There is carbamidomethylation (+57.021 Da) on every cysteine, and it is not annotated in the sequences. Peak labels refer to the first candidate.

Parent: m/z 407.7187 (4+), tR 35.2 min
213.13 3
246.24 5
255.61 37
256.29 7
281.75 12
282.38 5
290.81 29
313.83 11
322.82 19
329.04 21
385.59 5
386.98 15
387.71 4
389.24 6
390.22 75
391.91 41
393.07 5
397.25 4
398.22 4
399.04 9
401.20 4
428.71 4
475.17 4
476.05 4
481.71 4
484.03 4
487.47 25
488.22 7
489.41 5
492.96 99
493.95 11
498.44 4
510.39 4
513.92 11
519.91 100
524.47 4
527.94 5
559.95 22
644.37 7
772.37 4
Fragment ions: 519.91 [y13(3+)]; 492.96 [y8(2+)]; 255.61 [y4(2+)]; 487.47 [y12(3+)]; 559.95 [b10(2+)]; 329.04 [y8(3+)]; 322.82 [b6(2+)]; 386.98 [y6(2+)]; 644.37 [b6]; 397.25 [y3]; 510.39 [y4]; 772.37 [y6]; 428.71 [b8(2+)]
Call: APKISM(ox)PDFDLHLK - 90%
Modified residues: oxidation on M6
Chemical formula: C74H118N18O21S
Explained intensity: 56%
Bond coverage: 6 of 13
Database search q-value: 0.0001
Neutral mass: 1626.846 Da
Stretches of unproven order: K3-M6, P7-D8, F9-D10, H12-K14

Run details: Synthetic tryptic peptide pools, 1 h LC gradient, Orbitrap Fusion Lumos, DDA with HCD, ion trap CID, ETD fragmentation methods. Recorded for this sample: run type: standard; material: synthetic tryptic peptide pool. Fragmentation technique: CID. MS2 resolution: low (0.5 m/z tolerance). The sample consists of synthetic peptides.